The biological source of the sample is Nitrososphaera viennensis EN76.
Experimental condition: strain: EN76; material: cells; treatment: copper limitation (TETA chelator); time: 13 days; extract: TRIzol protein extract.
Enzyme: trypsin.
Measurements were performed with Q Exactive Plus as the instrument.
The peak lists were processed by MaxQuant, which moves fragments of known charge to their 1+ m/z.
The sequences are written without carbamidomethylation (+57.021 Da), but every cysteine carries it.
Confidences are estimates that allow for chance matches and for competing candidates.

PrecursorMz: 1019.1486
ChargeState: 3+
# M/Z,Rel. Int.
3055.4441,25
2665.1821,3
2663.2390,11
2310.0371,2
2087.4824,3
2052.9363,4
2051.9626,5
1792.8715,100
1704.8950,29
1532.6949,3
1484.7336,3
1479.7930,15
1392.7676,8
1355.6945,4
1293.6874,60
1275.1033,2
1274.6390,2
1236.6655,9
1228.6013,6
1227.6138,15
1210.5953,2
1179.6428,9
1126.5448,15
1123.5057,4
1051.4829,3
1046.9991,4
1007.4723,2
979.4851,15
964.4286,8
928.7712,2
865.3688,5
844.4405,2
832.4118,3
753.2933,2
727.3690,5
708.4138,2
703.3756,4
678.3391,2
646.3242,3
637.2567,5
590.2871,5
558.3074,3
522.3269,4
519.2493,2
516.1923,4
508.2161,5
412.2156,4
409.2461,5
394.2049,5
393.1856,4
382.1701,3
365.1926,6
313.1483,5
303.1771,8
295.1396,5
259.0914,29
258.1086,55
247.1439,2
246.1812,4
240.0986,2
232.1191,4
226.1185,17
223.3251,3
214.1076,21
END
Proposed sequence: PSAHDEDLVSAYANTEKTFFELASEQR [99%]
Chemical formula: C133H199N35O48 | Calculated monoisotopic mass: 3054.4207 Da | Intensity explained: 21% | Protein match: Putative transcriptional regulator, ArsR family (NVIE_008490, A0A060HEH3) | Residues: 2-28 | Organism: Nitrososphaera viennensis | Precursor neutral mass: 3054.424 Da
Ions assigned: 1227.6138 y10, 979.4851 y8, 1126.5448 y9, 2663.2390 y23, 964.4286 b9, 303.1771 y2, 365.1926 a4, 865.3688 b8, 637.2567 b6, 508.2161 b5, 590.2871 y5, 1355.6945 y11, 393.1856 b4, 703.3756 y6, 832.4118 y7, 1484.7336 y12, 1051.4829 b10, 1274.6390 y22²⁺, 519.2493 y4, 1210.5953 y10-NH3, 678.3391 y11²⁺